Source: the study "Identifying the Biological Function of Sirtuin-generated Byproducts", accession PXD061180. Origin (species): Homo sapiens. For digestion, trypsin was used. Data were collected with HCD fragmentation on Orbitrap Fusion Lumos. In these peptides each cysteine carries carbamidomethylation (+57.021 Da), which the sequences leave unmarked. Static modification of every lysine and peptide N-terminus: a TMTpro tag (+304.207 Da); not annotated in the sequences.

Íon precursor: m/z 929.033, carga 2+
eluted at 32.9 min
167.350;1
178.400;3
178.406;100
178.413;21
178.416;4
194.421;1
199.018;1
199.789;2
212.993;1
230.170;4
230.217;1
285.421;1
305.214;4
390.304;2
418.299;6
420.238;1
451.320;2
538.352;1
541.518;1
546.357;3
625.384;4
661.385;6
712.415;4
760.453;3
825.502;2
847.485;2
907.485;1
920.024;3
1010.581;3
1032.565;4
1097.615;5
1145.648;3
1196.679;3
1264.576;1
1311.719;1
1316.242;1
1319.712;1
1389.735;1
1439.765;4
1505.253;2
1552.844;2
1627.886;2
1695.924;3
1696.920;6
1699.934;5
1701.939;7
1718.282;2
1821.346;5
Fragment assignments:
- 305.21: intact tag
- 390.30: a1
- 418.30: b1
- 451.32: y1
- 538.35: y2
- 546.36: b2
- 625.38: y3
- 661.39: b3
- 712.42: y4
- 760.45: b4
- 825.50: y5
- 847.49: b5
- 920.02: p-H2O²⁺
- 1010.58: y7
- 1032.57: b7
- 1097.62: y8
- 1145.65: b8
- 1196.68: y9
- 1311.72: y10
- 1319.71: b10
- 1439.77: y11
Interpretation: LQDVSGQLSSSK, almost certain
Mods: only the fixed ones | Explained intensity: 27% | Cleavages seen: 10 of 11 | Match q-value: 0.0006 | Protein match: Bromodomain-containing protein 3 (BRD3, Q15059) | Organism: Homo sapiens | Measured neutral mass: 1856.051 Da